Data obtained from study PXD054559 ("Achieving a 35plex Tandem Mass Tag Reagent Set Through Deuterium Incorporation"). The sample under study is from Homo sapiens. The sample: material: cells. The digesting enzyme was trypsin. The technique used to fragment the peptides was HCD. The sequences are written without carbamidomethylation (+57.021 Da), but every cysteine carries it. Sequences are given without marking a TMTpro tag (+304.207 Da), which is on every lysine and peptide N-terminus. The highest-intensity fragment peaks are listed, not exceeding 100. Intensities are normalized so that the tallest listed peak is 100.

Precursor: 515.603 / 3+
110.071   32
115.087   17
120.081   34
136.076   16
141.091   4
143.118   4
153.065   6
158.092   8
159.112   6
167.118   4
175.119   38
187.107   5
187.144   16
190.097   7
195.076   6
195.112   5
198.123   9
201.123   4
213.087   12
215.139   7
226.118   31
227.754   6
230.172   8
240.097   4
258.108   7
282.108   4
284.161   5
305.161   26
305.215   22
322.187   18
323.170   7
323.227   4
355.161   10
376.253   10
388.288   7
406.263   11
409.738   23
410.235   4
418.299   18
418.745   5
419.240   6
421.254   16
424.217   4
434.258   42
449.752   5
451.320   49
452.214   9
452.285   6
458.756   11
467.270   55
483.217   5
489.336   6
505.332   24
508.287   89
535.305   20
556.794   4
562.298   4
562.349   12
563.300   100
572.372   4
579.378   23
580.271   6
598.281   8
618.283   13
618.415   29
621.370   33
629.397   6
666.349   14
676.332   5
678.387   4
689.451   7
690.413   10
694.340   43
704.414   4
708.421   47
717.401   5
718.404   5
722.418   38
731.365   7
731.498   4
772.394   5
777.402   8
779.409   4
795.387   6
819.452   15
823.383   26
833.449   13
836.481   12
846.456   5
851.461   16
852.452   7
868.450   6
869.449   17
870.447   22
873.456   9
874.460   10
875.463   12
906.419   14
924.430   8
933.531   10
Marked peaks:
  175.119 y1
  322.187 y2
  421.254 y3
  508.287 y4
  621.370 y5
  722.418 y6
  851.461 y7
  434.258 b1
  563.300 b2
  694.340 b3
  823.383 b4
  924.430 b5
  158.092 y1-NH3
  305.161 y2-NH3
  704.414 y6-H2O
  833.449 y7-H2O
  676.332 b3-H2O
  906.419 b5-H2O
  406.263 a1
  535.305 a2
  666.349 a3
  795.387 a4
  159.112 internal-SV-CO
  187.107 internal-SV
  187.144 internal-TL-CO
  201.123 internal-LS
  215.139 internal-TL
  120.081 imm(F)
  305.215 whole tag
Putative peptide: EEMETLSVFR [0.99]
Modifications: only the fixed ones | Molecular formula: C61[13C]7H110N14[15N]2O22S | Calculated monoisotopic mass: 1543.7877 Da | Intensity explained: 46% | Backbone bonds with an ion: 9 of 9 | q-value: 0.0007 | Source protein: RNA-binding region-containing protein 3 (RNPC3, Q96LT9) | Protein positions: 402-411 | Species: Homo sapiens | Neutral mass: 1543.787 Da | Residues the ladder does not order: none